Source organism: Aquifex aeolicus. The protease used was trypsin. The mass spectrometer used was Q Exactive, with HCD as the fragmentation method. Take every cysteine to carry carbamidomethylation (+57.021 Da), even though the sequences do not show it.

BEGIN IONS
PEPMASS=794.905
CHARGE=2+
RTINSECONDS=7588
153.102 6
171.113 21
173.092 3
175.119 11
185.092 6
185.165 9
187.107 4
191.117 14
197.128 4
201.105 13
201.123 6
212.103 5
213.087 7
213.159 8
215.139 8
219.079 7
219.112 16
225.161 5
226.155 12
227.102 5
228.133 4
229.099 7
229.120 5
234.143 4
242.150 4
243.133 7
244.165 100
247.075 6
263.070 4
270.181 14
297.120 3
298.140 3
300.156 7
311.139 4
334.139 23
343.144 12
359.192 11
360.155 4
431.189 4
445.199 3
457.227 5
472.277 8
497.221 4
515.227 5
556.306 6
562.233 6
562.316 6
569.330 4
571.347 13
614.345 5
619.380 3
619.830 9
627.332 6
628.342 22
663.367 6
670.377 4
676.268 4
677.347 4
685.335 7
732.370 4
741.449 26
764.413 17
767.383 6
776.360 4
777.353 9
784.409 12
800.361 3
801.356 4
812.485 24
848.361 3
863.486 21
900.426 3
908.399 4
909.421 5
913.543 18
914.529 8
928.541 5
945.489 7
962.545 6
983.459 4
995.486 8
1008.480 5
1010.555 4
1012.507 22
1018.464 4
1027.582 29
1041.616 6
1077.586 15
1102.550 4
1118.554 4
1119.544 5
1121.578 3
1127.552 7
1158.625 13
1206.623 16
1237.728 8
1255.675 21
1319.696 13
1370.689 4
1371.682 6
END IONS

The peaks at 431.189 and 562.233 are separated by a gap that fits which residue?
The gap comes to 131.044. The residue that fits is methionine (M), residue mass 131.040.

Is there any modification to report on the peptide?
No.

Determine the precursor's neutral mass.
Applying (m/z − 1.00728) × 2 yields 1587.795 Da.

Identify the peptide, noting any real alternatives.
FADPMNTAGLVIDPK (99%)

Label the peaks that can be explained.
ion	m/z
int(GL)	171.113
int(TA)	173.092
int(DP-CO)	185.092
int(LV-CO)	185.165
a2	191.117
b2-H2O	201.105
int(ID-CO)	201.123
int(DP)	213.087
int(LV)	213.159
b2	219.112
y2-H2O	226.155
int(PM)	229.099
int(ID)	229.120
int(AGL)	242.150
y2	244.165
int(GLV)	270.181
b3	334.139
int(PMN)	343.144
y3	359.192
b4	431.189
y4	472.277
int(PMNTA)	515.227
b5	562.233
y5	571.347
y12-NH3 2+	619.830
y12 2+	628.342
b6	676.268
y13-NH3 2+	677.347
y7	741.449
y8	812.485
b8	848.361
y9	913.543
y10-NH3	1010.555
b10	1018.464
y10	1027.582
y11	1158.625
y12	1255.675
y13	1370.689
y13 13C	1371.682

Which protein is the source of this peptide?
Fructose-1,6-bisphosphate aldolase/phosphatase (fbp, O67659), residues 146 to 160.

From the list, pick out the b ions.
b2, b3, b4, b5, b6, b8 and b10.

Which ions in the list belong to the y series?
y2, y3, y4, y5, y7, y8, y9, y10, y11, y12 and y13.

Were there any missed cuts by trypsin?
There are none.